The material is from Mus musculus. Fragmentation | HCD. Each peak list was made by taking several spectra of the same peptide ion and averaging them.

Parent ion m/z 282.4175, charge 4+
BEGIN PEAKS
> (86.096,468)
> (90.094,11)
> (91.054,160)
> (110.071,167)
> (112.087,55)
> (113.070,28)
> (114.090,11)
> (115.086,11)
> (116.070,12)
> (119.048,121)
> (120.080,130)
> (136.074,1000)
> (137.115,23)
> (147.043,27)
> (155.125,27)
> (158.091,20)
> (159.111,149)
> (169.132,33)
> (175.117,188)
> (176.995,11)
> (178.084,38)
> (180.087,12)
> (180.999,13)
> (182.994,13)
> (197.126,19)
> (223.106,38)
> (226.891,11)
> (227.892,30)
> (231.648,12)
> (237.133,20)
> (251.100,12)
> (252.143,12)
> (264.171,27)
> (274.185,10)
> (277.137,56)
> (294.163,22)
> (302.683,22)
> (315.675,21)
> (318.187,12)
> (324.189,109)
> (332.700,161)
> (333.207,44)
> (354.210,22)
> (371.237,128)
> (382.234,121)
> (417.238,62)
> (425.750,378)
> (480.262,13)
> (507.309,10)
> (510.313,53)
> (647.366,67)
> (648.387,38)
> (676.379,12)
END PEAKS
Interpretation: LYSVHRPVR (firm, 99%)
Modified residues: none | Formula: C51H83N17O12 | Calculated mass: 1125.6407 Da | From protein: Microfibrillar-associated protein 5 (Mfap5, Q9QZJ6) | Taxon: Mus musculus
Fragment assignments: {"immonium Y": 136.07, "immonium L/I": 86.10, "y7++": 425.75, "y1": 175.12, "immonium H": 110.07, "y5++": 332.70, "y3": 371.24, "y6++": 382.23, "y5-NH3++": 324.19, "y5-NH3": 647.37, "y7-NH3++": 417.24, "immonium R-NH3": 112.09, "y4-NH3": 510.31, "y5++ isotope": 333.21, "int. YS-CO": 223.11, "int. PV-CO": 169.13, "y4++": 264.17, "int. HR": 294.16, "y3-NH3": 354.21, "y1-NH3": 158.09, "int. VH": 237.13, "int. PV": 197.13, "int. SVHR": 480.26, "int. YS": 251.10, "y2": 274.19}